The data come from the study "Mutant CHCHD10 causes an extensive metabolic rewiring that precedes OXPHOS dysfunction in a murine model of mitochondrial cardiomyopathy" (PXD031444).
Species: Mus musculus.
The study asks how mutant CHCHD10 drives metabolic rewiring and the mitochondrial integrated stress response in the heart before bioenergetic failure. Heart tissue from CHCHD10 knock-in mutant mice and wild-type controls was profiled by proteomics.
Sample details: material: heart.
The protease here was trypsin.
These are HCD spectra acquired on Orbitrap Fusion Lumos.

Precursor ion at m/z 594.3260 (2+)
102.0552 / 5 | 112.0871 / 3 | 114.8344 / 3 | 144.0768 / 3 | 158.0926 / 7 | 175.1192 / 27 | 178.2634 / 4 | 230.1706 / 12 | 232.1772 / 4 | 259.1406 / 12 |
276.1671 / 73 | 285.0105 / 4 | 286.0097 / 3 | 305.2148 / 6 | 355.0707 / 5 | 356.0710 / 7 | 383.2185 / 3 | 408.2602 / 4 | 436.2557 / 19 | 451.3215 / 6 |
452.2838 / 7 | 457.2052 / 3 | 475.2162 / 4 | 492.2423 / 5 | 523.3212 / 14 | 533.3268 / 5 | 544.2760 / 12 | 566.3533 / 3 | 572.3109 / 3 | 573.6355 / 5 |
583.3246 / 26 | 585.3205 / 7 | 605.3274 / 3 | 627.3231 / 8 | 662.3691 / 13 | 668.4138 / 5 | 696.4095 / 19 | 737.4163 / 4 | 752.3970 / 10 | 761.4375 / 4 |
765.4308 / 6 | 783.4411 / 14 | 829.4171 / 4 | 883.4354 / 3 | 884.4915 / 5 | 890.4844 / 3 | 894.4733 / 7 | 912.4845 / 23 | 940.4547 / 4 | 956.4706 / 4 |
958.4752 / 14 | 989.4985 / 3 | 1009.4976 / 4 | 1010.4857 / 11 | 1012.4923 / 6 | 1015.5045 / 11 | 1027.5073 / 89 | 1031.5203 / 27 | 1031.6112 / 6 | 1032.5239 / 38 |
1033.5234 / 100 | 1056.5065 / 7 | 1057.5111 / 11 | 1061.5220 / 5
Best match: [+304.2071]-MFISETR (prob. 0.99)
Elemental formula: C46[13C]7H87N11[15N]2O15S
Intensity explained: 38%
Bond coverage: 6 of 6
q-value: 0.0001
Species: Mus musculus
Measured neutral mass: 1186.637 Da
Peak identities:
102.0552 / 5 = Imm-E | 112.0871 / 3 = Imm-R-NH3 | 114.8344 / 3 = ? | 144.0768 / 3 = ? | 158.0926 / 7 = y1-NH3 | 175.1192 / 27 = y1 | 178.2634 / 4 = ? | 230.1706 / 12 = ? | 232.1772 / 4 = ? | 259.1406 / 12 = y2-NH3 |
276.1671 / 73 = y2 | 285.0105 / 4 = ? | 286.0097 / 3 = ? | 305.2148 / 6 = cleaved tag | 355.0707 / 5 = ? | 356.0710 / 7 = ? | 383.2185 / 3 = ? | 408.2602 / 4 = a1 | 436.2557 / 19 = b1 | 451.3215 / 6 = ? |
452.2838 / 7 = ? | 457.2052 / 3 = ? | 475.2162 / 4 = y4-NH3 | 492.2423 / 5 = y4 | 523.3212 / 14 = ? | 533.3268 / 5 = ? | 544.2760 / 12 = ? | 566.3533 / 3 = ? | 572.3109 / 3 = ? | 573.6355 / 5 = ? |
583.3246 / 26 = b2 | 585.3205 / 7 = precursor-H2O²⁺ | 605.3274 / 3 = y5 | 627.3231 / 8 = ? | 662.3691 / 13 = ? | 668.4138 / 5 = a3 | 696.4095 / 19 = b3 | 737.4163 / 4 = ? | 752.3970 / 10 = y6 | 761.4375 / 4 = ? |
765.4308 / 6 = b4-H2O | 783.4411 / 14 = b4 | 829.4171 / 4 = ? | 883.4354 / 3 = ? | 884.4915 / 5 = a5 | 890.4844 / 3 = ? | 894.4733 / 7 = b5-H2O | 912.4845 / 23 = b5 | 940.4547 / 4 = ? | 956.4706 / 4 = ? |
958.4752 / 14 = ? | 989.4985 / 3 = ? | 1009.4976 / 4 = ? | 1010.4857 / 11 = ? | 1012.4923 / 6 = ? | 1015.5045 / 11 = ? | 1027.5073 / 89 = ? | 1031.5203 / 27 = ? | 1031.6112 / 6 = ? | 1032.5239 / 38 = ? |
1033.5234 / 100 = ? | 1056.5065 / 7 = ? | 1057.5111 / 11 = ? | 1061.5220 / 5 = ?